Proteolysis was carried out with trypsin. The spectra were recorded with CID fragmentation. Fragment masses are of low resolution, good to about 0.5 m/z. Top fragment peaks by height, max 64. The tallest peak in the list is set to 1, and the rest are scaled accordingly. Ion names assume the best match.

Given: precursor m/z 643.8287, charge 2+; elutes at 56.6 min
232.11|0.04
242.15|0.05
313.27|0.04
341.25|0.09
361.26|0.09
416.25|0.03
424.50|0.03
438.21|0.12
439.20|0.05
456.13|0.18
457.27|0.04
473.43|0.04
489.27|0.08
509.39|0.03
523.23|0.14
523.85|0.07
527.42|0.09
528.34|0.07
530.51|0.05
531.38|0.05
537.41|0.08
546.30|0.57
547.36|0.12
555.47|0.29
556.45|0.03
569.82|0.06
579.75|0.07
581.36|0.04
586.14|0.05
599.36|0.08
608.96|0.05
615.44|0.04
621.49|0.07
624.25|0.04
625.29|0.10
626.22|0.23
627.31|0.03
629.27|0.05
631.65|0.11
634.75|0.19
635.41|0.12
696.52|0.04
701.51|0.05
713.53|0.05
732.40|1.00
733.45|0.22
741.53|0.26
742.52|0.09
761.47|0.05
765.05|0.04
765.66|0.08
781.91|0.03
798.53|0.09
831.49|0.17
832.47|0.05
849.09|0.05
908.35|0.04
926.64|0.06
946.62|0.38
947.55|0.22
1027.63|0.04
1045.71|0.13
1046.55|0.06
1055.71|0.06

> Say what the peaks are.
232.11: y2 +GR
361.26: y3 +E
489.27: y4 +Q
546.30: y5 +G
732.40: y6 +W
831.49: y7 +V
416.25: y7²⁺
946.62: y8 +D
1045.71: y9 +V
523.23: y9²⁺
242.15: b3 +AGI
341.25: b4 +V
555.47: b6 +DV
741.53: b7 +W
798.53: b8 +G
926.64: b9 +Q
1055.71: b10 +E
599.36: y11-H2O²⁺
438.21: b5-H2O
537.41: b6-H2O
313.27: a4
527.42: a6
634.75: precursor-H2O²⁺
547.36: y5+i
556.45: b6+i
733.45: y6+i
742.52: b7+i
832.47: y7+i
947.55: y8+i
1046.55: y9+i

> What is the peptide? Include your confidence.
AGIVDVWGQEGR
How sure: high

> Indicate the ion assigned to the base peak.
That peak, m/z 732.40, is y6: the last 6 residues (WGQEGR), charge 1+.

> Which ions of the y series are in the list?
y2, y3, y4, y5, y6, y7, y8 and y9.